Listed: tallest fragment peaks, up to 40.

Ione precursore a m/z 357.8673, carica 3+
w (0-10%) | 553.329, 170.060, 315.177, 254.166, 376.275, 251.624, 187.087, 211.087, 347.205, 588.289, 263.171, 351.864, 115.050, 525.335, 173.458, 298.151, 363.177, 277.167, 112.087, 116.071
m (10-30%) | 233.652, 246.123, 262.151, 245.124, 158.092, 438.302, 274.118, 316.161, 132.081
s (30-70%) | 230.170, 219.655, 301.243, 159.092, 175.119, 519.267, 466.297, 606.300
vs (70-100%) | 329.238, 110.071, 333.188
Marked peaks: y1 175.119, y2 262.151, y3 333.188, y4 519.267, y5 606.300, b1 329.238, b2 466.297, b2++ 233.652, b3 553.329, b3++ 277.167, y1-NH3 158.092, y2-NH3 245.124, y3-H2O 315.177, y3-NH3 316.161, y4-NH3++ 251.624, y5-H2O 588.289, y6-H2O++ 363.177, a1 301.243, a2 438.302, a3 525.335, p-H2O+++ 351.864, SW-CO internal 246.123, SW internal 274.118, imm. H 110.071, imm. R-NH3 112.087, imm. W 159.092, tag ion 230.170
Candidate: [+229.1629]-VHSWASR
Match probability: 99%
Mods: a TMT 6/10/11-plex tag on the N-terminus; Formula: C45[13C]4H75N14[15N]O12; Theoretical neutral mass: 1070.5824 Da; Precursor mass error: -2.2 ppm; Cleavages seen: 6 of 6; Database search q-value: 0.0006; Neutral mass: 1070.580 Da; Order not shown by the fragments: none

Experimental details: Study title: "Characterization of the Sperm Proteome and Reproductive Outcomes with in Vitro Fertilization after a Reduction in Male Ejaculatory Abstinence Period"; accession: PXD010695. The sample was prepared from Homo sapiens. Experimental condition: material: sperm from semen; clinical group: normal. Digestion enzyme: trypsin. The measurements used Orbitrap Fusion as the mass spectrometer and HCD for fragmentation.